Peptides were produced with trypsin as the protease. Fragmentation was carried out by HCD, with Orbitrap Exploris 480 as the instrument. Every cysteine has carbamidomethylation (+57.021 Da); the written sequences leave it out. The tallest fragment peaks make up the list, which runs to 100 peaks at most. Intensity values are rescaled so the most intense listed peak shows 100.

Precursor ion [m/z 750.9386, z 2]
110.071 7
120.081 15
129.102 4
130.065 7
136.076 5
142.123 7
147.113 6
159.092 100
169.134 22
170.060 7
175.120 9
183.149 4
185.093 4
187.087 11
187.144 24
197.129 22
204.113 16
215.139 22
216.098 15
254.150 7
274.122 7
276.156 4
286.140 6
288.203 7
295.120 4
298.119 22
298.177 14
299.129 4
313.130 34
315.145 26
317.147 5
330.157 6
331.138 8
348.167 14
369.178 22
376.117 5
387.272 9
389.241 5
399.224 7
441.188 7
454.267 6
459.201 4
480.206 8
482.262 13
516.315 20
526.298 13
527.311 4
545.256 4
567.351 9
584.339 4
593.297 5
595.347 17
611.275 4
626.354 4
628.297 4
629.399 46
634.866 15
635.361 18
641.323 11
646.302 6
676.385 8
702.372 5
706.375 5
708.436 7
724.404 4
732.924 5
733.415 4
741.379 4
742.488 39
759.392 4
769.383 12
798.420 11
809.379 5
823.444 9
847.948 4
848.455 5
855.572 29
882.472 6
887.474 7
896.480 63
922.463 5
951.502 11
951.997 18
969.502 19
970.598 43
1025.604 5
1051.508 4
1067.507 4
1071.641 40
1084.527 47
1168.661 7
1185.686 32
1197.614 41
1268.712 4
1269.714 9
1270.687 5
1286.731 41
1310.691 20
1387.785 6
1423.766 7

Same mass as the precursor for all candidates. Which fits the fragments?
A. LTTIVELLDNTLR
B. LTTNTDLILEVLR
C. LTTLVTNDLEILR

Candidate B, LTTNTDLILEVLR. Matching b and y ions: 6 for A, 15 for B and 7 for C.

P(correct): 99%
Labelled peaks:
* 629.399 = y5
* 970.598 = y8
* 1286.731 = y11
* 1071.641 = y9
* 742.488 = y6
* 1185.686 = y10
* 855.572 = y7
* 187.144 = a2
* 197.129 = b2-H2O
* 215.139 = b2
* 516.315 = y4
* 635.361 = y11-NH3++
* 634.866 = y11-H2O++
* 298.177 = b3-H2O
* 175.120 = y1
* 1269.714 = y11-NH3
* 387.272 = y3
* 1168.661 = y10-NH3
* 288.203 = y2
* 1387.785 = y12
* 646.302 = b6
* 317.147 = internal-TTN
* 628.297 = b6-H2O
* 1268.712 = y11-H2O
* 741.379 = b7-H2O
* 759.392 = b7
* 584.339 = y10-H2O++